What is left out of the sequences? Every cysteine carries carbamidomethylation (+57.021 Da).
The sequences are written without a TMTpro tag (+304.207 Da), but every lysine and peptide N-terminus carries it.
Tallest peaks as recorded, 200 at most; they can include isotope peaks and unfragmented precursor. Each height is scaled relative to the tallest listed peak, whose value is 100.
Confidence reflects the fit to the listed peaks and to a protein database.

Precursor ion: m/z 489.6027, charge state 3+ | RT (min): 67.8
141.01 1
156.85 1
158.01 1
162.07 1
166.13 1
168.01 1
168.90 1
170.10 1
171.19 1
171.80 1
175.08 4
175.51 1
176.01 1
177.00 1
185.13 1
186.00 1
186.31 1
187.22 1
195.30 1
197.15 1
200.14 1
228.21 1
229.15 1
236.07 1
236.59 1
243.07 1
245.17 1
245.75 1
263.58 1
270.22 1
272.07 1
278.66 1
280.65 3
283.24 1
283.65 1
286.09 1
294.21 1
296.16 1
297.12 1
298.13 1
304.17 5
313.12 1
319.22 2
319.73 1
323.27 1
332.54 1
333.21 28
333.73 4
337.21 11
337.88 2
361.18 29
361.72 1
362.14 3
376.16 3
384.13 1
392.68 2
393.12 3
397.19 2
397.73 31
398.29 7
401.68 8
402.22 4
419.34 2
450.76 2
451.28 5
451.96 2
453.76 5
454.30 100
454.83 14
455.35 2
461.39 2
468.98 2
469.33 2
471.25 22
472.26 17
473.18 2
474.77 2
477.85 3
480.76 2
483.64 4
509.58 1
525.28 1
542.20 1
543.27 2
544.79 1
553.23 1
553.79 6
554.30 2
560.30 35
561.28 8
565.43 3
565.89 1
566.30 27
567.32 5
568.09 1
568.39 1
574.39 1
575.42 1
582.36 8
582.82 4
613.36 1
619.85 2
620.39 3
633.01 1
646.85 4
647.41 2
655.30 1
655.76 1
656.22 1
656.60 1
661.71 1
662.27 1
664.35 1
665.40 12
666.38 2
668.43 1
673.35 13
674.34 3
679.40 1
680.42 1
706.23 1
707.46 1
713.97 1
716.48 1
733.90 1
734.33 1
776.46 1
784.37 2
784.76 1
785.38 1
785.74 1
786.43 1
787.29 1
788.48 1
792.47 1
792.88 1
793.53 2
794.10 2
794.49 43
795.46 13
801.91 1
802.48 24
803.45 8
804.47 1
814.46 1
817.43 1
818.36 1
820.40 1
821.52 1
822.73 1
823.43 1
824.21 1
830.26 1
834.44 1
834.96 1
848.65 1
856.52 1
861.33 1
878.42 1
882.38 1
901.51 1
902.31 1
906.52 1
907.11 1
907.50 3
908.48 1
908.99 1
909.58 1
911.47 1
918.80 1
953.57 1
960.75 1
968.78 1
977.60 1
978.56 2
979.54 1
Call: NFVELAQGER (99%)
Modifications: only the fixed ones; Elemental formula: C58[13C]7H104N16[15N]2O20; Theoretical neutral mass: 1465.7850 Da; Bond coverage: 7 of 9; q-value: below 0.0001; Neutral mass: 1465.786 Da; Order not shown by the fragments: N1-F2, A6-Q7
Peak assignments: 454.30 [b5^2], 794.49 [b4], 560.30 [y5], 397.73 [b4^2], 361.18 [y3], 333.21 [b3^2], 566.30 [b2], 802.48 [y7], 471.25 [y4-H2O], 673.35 [y6], 795.46 [b4 iso1], 665.40 [b3], 337.21 [y6^2], 803.45 [y7 iso1], 561.28 [y5 iso1], 582.36 [b8^2], 401.68 [y7^2], 553.79 [b7^2], 567.32 [b2 iso1], 304.17 [y2], 451.28 [y8^2], 175.08 [y1], 646.85 [b9^2], 674.34 [y6 iso1], 907.50 [b5], 280.65 [y5^2], 666.38 [b3 iso1], 543.27 [y5-NH3], 647.41 [b3-H2O], 908.48 [b5 iso1]

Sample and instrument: Species sampled: Streptomyces formicae. Experimental condition: material: whole-cell biomass; medium: SFM agar; time: 5 days growth. Digestion protease: trypsin. MS/MS on Orbitrap Eclipse, fragmentation by CID. Fragment m/z values are accurate only to about 0.5.